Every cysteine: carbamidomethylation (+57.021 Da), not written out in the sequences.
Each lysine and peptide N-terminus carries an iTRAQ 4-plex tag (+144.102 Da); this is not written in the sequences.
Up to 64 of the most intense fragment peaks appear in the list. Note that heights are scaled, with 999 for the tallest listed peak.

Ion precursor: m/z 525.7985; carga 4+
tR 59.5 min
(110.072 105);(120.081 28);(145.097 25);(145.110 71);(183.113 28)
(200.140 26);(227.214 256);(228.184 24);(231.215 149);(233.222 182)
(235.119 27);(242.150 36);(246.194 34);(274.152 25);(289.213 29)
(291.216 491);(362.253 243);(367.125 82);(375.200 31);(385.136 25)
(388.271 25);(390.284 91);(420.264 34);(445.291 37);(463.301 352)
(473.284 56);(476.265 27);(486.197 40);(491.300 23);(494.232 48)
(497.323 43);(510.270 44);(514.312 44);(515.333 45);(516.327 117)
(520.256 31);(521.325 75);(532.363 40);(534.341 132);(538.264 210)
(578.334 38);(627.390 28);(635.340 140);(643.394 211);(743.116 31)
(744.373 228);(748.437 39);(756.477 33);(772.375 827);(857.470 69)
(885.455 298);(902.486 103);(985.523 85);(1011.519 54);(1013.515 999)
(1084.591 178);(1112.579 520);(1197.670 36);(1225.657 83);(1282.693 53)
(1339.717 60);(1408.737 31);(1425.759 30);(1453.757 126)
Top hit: ETYPHIQVIGGNIATAK (secure)
Theoretical neutral mass: 2099.1619 Da
Precursor error: +1.4 ppm
Backbone bonds with an ion: 14 of 16
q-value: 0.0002
Order taken from the database: P4-H5, I9-G10
Fragment matches: 110.072: H immonium, 145.110: cleaved tag, 235.119: int(PH), 242.150: int(IQ), 274.152: b1, 291.216: y1, 362.253: y2, 375.200: b2, 445.291: y3-H2O, 463.301: y3, 476.265: int(PHIQ), 510.270: a3, 516.327: y4-H2O, 520.256: b3-H2O, 534.341: y4, 538.264: b3, 772.375: b5, 857.470: a6, 885.455: b6, 985.523: a7, 1013.515: b7, 1084.591: a8, 1112.579: b8, 1282.693: b10, 1339.717: b11, 1425.759: a12, 1453.757: b12

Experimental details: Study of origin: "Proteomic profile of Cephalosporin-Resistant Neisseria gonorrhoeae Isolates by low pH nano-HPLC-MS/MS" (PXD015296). The sample was sourced from Neisseria gonorrhoeae. Sample conditions: material: cells; medium: GC agar; time: 20 h growth; extract: whole-cell lysate, tryptic peptides; itraq channels: reference strain ATCC 49226 (114) and three cephalosporin-resistant clinical isolates (115, 116, 117). The proteins underwent trypsin digestion. Tandem mass spectra were obtained on Q Exactive.